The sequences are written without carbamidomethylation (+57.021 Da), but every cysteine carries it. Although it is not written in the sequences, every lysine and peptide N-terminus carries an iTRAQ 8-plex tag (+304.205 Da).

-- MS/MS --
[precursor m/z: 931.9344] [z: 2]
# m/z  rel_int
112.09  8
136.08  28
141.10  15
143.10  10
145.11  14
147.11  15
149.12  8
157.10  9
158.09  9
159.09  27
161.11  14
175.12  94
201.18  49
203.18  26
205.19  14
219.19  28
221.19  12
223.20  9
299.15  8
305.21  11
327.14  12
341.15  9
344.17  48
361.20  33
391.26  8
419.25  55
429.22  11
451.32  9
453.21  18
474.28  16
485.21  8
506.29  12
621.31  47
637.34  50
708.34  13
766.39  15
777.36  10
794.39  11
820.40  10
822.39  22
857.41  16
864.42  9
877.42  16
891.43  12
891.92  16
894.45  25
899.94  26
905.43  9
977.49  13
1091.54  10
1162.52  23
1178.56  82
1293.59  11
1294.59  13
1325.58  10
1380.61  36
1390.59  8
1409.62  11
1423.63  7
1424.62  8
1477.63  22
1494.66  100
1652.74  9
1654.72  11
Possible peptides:
* NSDSNM[Oxidation]QEYIWR [99%]
Modified residues: oxidation on M6 | Precursor mass error: -1.6 ppm | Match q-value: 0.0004 | Species: Phaeodactylum tricornutum | Neutral mass: 1861.854 Da | Residues whose order the peaks leave open: none
Annotated peaks: R-NH3 immonium at 112.09 | Y immonium at 136.08 | y1-NH3 at 158.09 | W immonium at 159.09 | y1 at 175.12 | y2-NH3 at 344.17 | y2 at 361.20 | a1 at 391.26 | b1 at 419.25 | y3 at 474.28 | b2 at 506.29 | b3 at 621.31 | y4 at 637.34 | b4 at 708.34 | y5 at 766.39 | a5 at 794.39 | b5 at 822.39 | y6-NH3 at 877.42 | y6 at 894.45 | p-CH4SO²⁺ at 899.94 | b6-CH4SO at 905.43 | b8-CH4SO at 1162.52 | y9-CH4SO at 1178.56 | y10-CH4SO at 1293.59 | y10-CH4SO+i at 1294.59 | b9-CH4SO at 1325.58 | y11-CH4SO at 1380.61

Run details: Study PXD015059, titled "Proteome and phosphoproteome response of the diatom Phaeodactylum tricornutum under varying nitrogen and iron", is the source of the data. Organism(s): Phaeodactylum tricornutum. Experimental condition: material: cells. The proteins underwent trypsin digestion. What were the spectra measured on? LTQ Orbitrap Velos.